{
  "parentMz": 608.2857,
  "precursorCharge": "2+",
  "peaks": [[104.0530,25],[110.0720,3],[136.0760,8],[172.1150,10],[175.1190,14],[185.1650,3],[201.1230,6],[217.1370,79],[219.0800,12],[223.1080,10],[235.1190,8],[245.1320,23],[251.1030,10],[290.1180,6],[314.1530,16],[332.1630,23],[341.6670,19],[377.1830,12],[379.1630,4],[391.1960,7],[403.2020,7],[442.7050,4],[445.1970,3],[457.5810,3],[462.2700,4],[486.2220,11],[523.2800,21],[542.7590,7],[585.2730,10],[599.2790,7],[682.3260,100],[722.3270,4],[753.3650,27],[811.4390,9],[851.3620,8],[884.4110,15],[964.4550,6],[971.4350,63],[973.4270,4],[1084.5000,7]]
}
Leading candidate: MLSMAPGHTDR - very strong, 99%
Modifications: none; Molecular formula: C49H82N16O16S2; Theoretical neutral mass: 1214.5536 Da; Error: +2.7 ppm; Share of listed intensity explained: 81%; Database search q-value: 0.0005; From protein: Echinoderm microtubule-associated protein-like 5 (Eml5, Q8BQM8); Residues: 142-152; Organism: Mus musculus; Measured neutral mass: 1214.557 Da; Residues whose order the peaks leave open: G7-H8, T9-D10
Annotation: immonium M at 104.0530; immonium H at 110.0720; y1 at 175.1190; int(LS) at 201.1230; a2 at 217.1370; int(SM) at 219.0800; b2 at 245.1320; int(SMA) at 290.1180; b3-H2O at 314.1530; b3 at 332.1630; y6(2+) at 341.6670; y7(2+) at 377.1830; y3 at 391.1960; int(LSMA) at 403.2020; y8(2+) at 442.7050; b4-H2O at 445.1970; y9(2+) at 486.2220; y10(2+) at 542.7590; y5 at 585.2730; precursor-H2O(2+) at 599.2790; y6 at 682.3260; y7 at 753.3650; y8 at 884.4110; y9 at 971.4350

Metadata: The sample was prepared from Mus musculus. Recorded for this sample: material: brain. Protease: trypsin. MS instrument: Q Exactive.